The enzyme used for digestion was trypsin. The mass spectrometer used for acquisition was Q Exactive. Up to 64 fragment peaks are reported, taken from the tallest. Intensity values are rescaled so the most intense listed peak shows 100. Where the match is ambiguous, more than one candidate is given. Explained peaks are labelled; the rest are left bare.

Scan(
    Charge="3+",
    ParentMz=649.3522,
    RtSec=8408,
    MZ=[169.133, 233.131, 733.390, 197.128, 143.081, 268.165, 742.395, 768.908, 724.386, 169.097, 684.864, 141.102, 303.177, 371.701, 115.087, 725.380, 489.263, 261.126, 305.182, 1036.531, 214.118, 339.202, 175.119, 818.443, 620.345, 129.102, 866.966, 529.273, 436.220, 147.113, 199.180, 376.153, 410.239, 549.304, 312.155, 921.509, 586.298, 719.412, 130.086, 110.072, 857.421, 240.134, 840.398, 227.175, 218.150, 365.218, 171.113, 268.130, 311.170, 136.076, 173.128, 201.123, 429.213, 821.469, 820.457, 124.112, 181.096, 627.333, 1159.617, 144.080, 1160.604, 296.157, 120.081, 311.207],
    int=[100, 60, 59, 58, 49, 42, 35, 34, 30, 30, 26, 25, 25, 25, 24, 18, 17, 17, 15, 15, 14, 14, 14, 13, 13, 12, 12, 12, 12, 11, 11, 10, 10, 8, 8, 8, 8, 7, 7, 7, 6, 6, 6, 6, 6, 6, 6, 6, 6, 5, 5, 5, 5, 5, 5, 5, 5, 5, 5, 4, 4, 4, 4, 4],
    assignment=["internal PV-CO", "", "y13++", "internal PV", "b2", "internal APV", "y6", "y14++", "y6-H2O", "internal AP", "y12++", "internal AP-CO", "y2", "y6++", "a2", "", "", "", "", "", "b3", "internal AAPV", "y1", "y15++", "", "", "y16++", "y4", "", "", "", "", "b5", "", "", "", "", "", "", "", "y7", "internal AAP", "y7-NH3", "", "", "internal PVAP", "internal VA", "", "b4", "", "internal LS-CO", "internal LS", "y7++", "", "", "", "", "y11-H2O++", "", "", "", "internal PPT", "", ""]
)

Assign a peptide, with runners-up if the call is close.
AAAPVAPPTLSLDGRPEQR
Conf.: confident, 99%
Another precursor seems to contribute: M(ox)LDTTVALMSAK (2+), giving 147.113 [y1] | 218.150 [y2] | 261.126 [b2] | 305.182 [y3] | 376.153 [b3] | 436.220 [y4] | 549.304 [y5] | 620.345 [y6] | 719.412 [y7] | 820.457 [y8] | 921.509 [y9] | 1036.531 [y10]